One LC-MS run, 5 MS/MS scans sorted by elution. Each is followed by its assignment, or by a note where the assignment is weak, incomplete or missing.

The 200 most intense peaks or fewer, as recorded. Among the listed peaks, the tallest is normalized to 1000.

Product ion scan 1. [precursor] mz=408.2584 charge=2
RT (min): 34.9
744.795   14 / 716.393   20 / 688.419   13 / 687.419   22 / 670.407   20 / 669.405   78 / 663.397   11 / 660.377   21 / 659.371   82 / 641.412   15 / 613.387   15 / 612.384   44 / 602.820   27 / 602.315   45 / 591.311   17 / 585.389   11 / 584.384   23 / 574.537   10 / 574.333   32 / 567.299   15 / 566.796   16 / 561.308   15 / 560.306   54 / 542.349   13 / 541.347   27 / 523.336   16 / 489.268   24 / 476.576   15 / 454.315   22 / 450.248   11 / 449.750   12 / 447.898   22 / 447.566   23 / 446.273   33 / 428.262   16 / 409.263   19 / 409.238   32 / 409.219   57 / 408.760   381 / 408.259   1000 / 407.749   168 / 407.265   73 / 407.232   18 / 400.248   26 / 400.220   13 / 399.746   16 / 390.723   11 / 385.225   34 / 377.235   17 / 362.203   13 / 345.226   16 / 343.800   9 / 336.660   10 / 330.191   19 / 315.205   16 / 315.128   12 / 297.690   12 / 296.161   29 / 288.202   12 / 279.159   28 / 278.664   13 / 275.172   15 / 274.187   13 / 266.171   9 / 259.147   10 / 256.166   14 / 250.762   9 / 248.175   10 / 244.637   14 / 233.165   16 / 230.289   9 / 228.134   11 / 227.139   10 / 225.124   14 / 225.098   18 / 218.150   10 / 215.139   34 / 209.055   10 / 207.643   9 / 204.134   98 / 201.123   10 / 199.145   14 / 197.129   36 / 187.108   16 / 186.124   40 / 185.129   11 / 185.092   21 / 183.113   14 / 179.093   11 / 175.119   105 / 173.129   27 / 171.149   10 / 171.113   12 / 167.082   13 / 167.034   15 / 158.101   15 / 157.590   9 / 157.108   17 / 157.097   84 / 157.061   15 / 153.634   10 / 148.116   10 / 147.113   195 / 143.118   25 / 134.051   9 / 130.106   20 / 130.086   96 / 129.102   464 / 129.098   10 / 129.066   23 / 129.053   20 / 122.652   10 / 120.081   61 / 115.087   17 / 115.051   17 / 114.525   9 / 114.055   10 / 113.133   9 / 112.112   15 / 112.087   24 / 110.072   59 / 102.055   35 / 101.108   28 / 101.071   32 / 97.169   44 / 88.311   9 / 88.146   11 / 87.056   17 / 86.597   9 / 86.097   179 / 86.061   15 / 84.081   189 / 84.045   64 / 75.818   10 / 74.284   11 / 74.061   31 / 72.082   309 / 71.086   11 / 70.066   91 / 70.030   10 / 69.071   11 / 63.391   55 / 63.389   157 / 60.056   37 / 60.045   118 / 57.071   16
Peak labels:
y1 +K	147.113
y2 +G	204.134
y3 +A	275.172
y4 +S	362.203
b4	454.315
b5 +S	541.347
b6 +A	612.384
b7 +G	669.405
y1-H2O	129.102
y1-NH3	130.086
y2-H2O	186.124
y2-NH3	187.108
b5-H2O	523.336
b6-H2O(2+)	297.690
a6	584.384
a7	641.412
prec-NH3(2+)	399.746
prec(2+)	408.259
S immonium	60.045
K-NH3 immonium	84.081
L/I immonium	86.097
K immonium	101.108
R-NH3 immonium	112.087
y1-H2O 13C	130.106
y1 13C	148.116
prec(2+) 13C	408.760
prec(2+) 13C2	409.263
b5 13C	542.349
a6 13C	585.389
b6 13C	613.387
b7 13C	670.407
Best match: RLALSAGK
Confidence: 50%

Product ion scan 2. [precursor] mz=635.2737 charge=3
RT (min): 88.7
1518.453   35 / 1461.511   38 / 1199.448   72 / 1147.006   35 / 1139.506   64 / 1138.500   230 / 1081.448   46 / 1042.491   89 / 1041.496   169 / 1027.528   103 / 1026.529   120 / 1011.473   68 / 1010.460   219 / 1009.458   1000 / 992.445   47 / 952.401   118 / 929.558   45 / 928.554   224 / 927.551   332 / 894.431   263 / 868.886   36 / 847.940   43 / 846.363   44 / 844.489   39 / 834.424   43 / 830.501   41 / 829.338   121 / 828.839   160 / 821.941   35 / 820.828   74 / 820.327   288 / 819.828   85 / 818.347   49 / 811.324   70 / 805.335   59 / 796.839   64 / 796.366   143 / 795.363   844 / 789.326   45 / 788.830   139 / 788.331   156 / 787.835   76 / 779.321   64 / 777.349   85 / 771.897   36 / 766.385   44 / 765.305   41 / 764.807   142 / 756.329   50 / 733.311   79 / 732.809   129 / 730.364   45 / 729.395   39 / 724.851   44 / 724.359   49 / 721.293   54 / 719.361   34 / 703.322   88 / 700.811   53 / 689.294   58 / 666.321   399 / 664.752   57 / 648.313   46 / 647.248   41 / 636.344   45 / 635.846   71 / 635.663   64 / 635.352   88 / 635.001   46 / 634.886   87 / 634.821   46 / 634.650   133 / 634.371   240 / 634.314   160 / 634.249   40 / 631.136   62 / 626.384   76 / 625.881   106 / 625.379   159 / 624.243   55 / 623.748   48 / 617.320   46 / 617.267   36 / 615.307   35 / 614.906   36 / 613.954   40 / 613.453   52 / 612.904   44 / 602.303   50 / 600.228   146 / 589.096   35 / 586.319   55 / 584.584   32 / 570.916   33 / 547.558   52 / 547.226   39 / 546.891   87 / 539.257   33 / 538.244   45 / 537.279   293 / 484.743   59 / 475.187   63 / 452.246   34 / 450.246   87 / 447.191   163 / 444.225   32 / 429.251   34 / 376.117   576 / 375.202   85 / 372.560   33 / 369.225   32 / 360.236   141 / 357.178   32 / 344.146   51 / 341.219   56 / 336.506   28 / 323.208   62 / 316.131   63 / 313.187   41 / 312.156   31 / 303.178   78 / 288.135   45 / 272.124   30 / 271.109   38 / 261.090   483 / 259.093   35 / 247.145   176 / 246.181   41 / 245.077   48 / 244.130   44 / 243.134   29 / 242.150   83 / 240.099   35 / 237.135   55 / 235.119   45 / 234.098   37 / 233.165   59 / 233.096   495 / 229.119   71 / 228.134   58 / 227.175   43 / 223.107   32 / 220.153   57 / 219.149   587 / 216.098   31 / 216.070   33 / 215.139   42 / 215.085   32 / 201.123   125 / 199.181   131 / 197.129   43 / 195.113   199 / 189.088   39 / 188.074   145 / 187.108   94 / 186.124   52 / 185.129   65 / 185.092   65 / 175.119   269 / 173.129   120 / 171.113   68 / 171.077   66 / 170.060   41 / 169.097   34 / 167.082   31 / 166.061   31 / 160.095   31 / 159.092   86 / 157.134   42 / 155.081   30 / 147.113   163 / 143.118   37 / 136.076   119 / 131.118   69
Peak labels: nothing assigned
Best match: none found

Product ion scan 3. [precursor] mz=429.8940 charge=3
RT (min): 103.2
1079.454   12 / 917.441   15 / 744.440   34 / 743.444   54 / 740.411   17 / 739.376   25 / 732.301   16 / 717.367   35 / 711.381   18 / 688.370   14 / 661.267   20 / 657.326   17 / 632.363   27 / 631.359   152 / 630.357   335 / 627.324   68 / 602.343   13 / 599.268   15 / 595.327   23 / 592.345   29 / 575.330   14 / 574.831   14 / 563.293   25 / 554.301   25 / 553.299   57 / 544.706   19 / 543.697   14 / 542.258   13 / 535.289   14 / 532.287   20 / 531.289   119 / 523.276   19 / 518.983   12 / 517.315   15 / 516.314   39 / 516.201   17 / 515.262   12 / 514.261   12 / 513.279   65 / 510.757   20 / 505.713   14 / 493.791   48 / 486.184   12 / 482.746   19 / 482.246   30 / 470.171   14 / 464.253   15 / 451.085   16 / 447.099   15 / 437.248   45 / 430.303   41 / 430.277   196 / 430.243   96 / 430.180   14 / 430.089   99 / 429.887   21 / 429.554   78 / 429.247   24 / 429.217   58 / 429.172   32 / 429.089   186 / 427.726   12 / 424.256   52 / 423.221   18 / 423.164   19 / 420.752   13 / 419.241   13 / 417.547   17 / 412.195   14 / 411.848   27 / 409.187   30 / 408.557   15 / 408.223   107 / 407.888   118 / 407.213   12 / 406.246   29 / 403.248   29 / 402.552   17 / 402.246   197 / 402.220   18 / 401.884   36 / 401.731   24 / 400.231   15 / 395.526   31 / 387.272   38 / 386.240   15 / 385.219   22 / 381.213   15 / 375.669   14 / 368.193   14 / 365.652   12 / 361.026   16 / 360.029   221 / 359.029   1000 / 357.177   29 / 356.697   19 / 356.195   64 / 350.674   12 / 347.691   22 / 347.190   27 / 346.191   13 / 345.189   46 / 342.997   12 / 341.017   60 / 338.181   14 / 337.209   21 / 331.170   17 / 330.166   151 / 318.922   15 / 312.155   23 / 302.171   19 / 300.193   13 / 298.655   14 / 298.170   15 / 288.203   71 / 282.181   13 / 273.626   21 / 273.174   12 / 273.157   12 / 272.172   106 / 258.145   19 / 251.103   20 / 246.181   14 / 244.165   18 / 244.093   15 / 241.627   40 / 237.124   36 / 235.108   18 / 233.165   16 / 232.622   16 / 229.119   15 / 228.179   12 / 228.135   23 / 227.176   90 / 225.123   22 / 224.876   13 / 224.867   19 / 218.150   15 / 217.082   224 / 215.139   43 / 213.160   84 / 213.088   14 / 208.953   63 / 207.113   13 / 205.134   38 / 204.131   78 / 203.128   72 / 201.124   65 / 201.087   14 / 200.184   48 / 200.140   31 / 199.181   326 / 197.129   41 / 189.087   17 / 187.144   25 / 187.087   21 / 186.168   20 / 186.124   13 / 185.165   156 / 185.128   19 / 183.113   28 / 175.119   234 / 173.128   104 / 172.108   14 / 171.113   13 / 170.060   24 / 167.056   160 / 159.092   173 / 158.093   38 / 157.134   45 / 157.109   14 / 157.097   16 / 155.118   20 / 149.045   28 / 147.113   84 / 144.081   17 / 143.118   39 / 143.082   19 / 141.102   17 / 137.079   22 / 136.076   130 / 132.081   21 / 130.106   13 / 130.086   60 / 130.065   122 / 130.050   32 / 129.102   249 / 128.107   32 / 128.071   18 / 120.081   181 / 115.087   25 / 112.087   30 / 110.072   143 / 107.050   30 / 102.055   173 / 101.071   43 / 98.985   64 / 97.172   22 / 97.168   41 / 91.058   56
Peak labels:
y1 +R	175.119
y2 +L	288.203
y3 +N	402.246
y4 +E	531.289
y5 +W	717.367
y7 +AE	917.441
y8(2+) +K	523.276
y1-H2O	157.109
y1-NH3	158.093
y3-NH3	385.219
y4-H2O	513.279
y4-NH3	514.261
y5-NH3(2+)	350.674
b2-H2O	225.123
b4-H2O	424.256
b5-H2O	553.299
b6-H2O	739.376
a1	102.055
a2	215.139
R-NH3 immonium	112.087
W immonium	159.092
y3 13C	403.248
b5-H2O 13C	554.301
Best match: EIKAEWENLR
Confidence: 98%
Error: -1.3 ppm; Matched intensity: 15%; Protein: RNA helicase aquarius (salsa, Q7KSN8)

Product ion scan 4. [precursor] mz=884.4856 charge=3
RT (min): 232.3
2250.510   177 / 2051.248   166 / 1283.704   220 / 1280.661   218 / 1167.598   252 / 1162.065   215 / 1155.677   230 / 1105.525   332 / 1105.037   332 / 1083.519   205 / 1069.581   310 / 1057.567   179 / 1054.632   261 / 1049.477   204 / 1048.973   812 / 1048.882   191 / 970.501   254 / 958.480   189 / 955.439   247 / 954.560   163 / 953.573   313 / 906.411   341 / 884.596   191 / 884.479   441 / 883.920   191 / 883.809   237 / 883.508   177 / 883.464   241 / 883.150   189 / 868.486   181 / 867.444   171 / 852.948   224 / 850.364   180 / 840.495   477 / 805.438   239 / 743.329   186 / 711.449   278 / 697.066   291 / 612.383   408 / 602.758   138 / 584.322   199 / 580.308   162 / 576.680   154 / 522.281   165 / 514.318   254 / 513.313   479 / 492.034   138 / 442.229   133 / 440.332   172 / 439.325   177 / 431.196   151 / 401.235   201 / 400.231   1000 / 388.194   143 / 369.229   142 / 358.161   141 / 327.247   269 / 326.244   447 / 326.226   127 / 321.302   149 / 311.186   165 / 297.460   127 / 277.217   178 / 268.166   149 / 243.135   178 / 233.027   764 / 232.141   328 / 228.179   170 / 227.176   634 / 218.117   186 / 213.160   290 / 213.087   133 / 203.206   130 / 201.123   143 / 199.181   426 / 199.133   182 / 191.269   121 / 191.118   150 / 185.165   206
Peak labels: nothing assigned
Best match: unassigned

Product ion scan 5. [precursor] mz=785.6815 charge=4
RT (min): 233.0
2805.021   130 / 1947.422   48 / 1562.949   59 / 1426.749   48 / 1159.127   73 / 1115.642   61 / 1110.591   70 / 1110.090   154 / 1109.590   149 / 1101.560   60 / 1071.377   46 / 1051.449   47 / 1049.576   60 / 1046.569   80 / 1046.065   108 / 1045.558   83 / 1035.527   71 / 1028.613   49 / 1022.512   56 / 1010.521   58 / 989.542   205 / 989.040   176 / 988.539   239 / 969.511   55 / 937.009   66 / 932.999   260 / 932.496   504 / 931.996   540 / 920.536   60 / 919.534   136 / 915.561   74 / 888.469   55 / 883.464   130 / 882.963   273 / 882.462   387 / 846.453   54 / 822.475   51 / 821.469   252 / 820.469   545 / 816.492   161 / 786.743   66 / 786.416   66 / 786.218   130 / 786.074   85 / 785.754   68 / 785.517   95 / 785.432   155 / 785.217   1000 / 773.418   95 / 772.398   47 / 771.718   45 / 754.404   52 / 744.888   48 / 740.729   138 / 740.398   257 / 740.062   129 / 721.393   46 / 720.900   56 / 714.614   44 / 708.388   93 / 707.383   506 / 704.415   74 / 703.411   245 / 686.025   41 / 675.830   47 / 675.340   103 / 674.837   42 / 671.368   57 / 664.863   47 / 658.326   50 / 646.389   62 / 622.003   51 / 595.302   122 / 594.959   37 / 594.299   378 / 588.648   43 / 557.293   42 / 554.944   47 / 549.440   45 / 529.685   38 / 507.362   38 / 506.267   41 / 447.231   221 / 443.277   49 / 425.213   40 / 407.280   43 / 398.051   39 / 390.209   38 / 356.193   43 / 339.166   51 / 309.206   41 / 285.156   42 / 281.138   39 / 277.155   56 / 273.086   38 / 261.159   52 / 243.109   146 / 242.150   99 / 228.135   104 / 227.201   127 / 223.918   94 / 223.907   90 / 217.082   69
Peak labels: nothing assigned
Best match: unassigned

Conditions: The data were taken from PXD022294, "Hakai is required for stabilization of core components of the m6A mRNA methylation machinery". The sample was obtained from Drosophila melanogaster. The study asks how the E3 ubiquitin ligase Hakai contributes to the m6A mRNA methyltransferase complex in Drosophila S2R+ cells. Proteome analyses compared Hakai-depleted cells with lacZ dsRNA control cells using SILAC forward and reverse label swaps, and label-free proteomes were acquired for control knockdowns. The sample: strain: S2R+; material: cells; genotype: control knockdown (lacZ dsRNA). For digestion, trypsin was used. Precursors were fragmented using HCD; instrument: Q Exactive Plus.